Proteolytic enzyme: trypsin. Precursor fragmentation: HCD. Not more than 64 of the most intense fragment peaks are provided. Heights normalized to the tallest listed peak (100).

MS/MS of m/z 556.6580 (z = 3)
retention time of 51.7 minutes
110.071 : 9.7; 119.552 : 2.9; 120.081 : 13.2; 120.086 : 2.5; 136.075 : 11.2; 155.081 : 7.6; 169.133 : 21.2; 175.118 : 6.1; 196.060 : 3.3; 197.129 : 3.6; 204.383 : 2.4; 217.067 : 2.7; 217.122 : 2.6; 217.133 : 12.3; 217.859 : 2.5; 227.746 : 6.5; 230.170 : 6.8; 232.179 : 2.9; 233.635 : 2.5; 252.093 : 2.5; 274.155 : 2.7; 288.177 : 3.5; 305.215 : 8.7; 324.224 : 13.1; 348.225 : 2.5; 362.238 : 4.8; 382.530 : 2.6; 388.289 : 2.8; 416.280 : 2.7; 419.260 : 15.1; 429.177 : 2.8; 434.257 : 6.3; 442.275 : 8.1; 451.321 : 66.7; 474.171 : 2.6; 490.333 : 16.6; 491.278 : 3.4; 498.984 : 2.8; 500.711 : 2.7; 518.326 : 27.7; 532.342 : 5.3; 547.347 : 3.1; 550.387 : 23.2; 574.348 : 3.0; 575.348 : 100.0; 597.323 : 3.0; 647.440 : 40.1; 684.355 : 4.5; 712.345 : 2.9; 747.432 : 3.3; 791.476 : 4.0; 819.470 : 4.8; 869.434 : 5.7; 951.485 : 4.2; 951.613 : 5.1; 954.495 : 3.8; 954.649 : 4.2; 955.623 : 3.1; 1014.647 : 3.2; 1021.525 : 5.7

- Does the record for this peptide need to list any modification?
  Yes (a TMTpro tag on the N-terminus and a TMTpro tag on K11).

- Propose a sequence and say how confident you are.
  (+304.21)-GGVGPFSDPVK(+304.21) - 99%

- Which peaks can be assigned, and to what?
  575.35 (b4), 451.32 (y1), 647.44 (y3), 518.33 (b3), 550.39 (y2), 169.13 (int. PV-CO), 490.33 (a3), 419.26 (b2), 120.08 (immonium F), 324.22 (y3²⁺), 305.22 (tag ion), 155.08 (int. GP), 1021.53 (b8), 819.47 (b6), 362.24 (b1), 791.48 (a6), 197.13 (int. PV)